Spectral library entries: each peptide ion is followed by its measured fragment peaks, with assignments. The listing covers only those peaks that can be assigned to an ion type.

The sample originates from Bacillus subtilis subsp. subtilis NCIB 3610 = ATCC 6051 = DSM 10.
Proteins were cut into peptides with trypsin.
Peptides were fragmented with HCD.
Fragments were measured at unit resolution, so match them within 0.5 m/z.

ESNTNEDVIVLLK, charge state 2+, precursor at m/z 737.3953
217.20 100 b2
242.19 4 y2-H2O
260.21 31 y2
313.12 17 b3-H2O
331.15 5 b3
373.23 39 y3
374.30 6 y3 isotope
414.13 12 b4-H2O
472.28 31 y4
473.19 7 y4 isotope
585.29 17 y5
657.20 9 b6-H2O
684.38 12 y6
772.21 6 b7-H2O
799.50 24 y7
800.55 6 y7 isotope
928.46 19 y8
929.54 9 y8 isotope
1025.50 5 y9-NH3
1042.58 21 y9
1043.62 8 y9 isotope
1143.47 17 y10
1144.57 5 y10 isotope
Confidence in the match: 99%

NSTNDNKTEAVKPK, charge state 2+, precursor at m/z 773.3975
202.13 9 b2
226.18 23 y2-H2O
244.21 100 y2
285.07 3 b3-H2O
303.07 3 b3
354.25 2 y3-H2O
372.26 23 y3
373.26 4 y3 isotope
417.23 4 b4
471.29 5 y4
532.12 4 b5
565.37 3 y10++
671.31 4 y6
672.69 12 y12++
716.45 8 y13++
756.31 30 b7-H2O
764.45 21 prec-H2O++
765.15 22 prec-NH3++
900.56 3 y8
1004.53 6 b9
1014.55 6 y9
1015.35 2 y9 isotope
1129.54 4 y10
1130.63 2 y10 isotope
1174.54 15 b11
1175.66 5 b11 isotope
Confidence in the match: 99%